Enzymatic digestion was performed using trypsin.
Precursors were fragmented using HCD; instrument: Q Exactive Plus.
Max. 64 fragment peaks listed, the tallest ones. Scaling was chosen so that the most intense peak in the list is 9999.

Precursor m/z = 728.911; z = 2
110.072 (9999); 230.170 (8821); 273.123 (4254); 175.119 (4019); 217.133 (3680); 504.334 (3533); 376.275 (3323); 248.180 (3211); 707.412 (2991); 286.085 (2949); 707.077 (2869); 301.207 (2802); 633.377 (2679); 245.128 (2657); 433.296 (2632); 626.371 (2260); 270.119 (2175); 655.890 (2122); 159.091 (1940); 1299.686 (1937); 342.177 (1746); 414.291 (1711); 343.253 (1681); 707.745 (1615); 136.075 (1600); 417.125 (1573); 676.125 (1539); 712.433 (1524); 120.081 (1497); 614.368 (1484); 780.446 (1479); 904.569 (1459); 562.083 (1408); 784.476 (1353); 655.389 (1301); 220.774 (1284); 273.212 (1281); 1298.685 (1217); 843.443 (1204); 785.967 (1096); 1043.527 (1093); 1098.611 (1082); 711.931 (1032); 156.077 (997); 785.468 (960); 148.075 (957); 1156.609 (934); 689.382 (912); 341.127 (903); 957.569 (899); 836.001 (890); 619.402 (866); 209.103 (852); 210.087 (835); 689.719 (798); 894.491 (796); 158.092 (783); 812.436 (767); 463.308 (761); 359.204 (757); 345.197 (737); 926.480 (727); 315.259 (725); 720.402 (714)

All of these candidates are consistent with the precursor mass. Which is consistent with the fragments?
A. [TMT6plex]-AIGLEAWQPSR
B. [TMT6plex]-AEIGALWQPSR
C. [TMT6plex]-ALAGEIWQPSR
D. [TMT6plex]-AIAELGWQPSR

D; [TMT6plex]-AIAELGWQPSR. Series b and y, matched ions: 8 for A, 6 for B, 8 for C and 10 for D.

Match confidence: 0.99
Identified fragments: y1 (175.119) | y3 (359.204) | y7 (843.443) | y9 (1043.527) | y10 (1156.609) | b1 (301.207) | b2 (414.291) | b4 (614.368) | b6 (784.476) | b8 (1098.611) | y1-NH3 (158.092) | y3-NH3 (342.177) | a1 (273.212) | immonium W (159.091) | intact tag (230.170)